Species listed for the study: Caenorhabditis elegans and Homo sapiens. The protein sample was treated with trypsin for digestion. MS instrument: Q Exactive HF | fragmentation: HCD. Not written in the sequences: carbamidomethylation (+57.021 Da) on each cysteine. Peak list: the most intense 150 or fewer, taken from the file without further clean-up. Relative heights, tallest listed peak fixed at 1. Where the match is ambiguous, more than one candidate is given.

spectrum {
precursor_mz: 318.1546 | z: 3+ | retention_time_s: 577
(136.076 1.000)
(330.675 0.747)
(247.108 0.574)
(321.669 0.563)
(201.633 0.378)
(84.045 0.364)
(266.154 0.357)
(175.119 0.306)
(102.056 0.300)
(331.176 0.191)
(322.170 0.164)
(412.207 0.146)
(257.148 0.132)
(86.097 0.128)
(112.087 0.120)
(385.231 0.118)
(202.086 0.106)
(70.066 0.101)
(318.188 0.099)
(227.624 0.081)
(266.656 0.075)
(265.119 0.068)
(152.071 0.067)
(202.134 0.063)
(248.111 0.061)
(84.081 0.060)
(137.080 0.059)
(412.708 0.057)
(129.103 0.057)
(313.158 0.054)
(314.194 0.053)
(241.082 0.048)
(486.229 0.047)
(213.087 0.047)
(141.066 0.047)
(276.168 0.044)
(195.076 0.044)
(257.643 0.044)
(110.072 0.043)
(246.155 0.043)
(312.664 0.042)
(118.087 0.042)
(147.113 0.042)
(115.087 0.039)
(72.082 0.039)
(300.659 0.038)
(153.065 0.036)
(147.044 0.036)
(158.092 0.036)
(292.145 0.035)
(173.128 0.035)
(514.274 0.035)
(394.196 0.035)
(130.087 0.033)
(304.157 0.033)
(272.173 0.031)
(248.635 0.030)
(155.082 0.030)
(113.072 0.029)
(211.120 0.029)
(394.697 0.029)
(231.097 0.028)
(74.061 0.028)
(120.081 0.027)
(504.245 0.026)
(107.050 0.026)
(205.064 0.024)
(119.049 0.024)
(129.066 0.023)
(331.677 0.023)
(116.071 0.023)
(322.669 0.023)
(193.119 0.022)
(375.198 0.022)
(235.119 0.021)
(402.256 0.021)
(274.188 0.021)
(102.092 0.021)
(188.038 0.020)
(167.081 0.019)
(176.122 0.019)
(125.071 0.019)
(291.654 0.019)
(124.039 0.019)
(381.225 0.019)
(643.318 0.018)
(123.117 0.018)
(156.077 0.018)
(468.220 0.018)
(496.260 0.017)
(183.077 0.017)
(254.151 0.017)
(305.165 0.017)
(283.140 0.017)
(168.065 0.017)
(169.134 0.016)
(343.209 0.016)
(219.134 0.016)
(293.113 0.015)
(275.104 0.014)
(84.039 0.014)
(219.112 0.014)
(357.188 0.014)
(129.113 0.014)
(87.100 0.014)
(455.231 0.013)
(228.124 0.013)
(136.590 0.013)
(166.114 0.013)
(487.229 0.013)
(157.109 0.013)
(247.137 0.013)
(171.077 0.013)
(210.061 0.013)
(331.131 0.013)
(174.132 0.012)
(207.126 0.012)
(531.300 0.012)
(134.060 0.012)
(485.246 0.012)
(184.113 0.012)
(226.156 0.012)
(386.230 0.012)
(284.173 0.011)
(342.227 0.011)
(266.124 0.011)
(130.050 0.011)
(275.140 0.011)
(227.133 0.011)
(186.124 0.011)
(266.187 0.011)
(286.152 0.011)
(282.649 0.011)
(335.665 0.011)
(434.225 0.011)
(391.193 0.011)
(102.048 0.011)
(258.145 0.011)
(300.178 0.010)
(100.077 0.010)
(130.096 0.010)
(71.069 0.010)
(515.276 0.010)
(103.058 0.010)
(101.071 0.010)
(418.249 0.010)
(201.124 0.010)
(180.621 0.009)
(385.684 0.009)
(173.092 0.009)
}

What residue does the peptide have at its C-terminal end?
The residue is arginine (R).

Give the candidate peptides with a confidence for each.
EYEEARR (high)

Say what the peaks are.
84.05 immonium E-H2O
102.06 a(1)
103.06 a(1) iso1
112.09 immonium R-NH3
129.11 immonium R
136.08 immonium Y
137.08 immonium Y iso1
157.11 y(1)-H2O
158.09 y(1)-NH3
166.11 y(2)^2+
175.12 y(1)
176.12 y(1) iso1
193.12 y(3)-NH3^2+
201.63 y(3)^2+
202.13 y(3)^2+ iso1
257.15 y(4)-H2O^2+
257.64 y(4)-NH3^2+
258.15 y(4)-NH3^2+ iso1
265.12 a(2)
266.12 a(2) iso1
266.15 y(4)^2+
266.66 y(4)^2+ iso1
275.10 b(2)-H2O
275.14 y(6)^3+
293.11 b(2)
314.19 y(2)-NH3
321.67 y(5)-H2O^2+
322.17 y(5)-H2O^2+ iso1
322.67 y(5)-H2O^2+ iso2
330.68 y(5)^2+
331.18 y(5)^2+ iso1
331.68 y(5)^2+ iso2
357.19 internal-EAR
385.23 y(3)-NH3
386.23 y(3)-NH3 iso1
402.26 y(3)
412.21 y(6)^2+
412.71 y(6)^2+ iso1
486.23 internal-EEAR
487.23 internal-EEAR iso1
514.27 y(4)-NH3
515.28 y(4)-NH3 iso1
531.30 y(4)
643.32 y(5)-NH3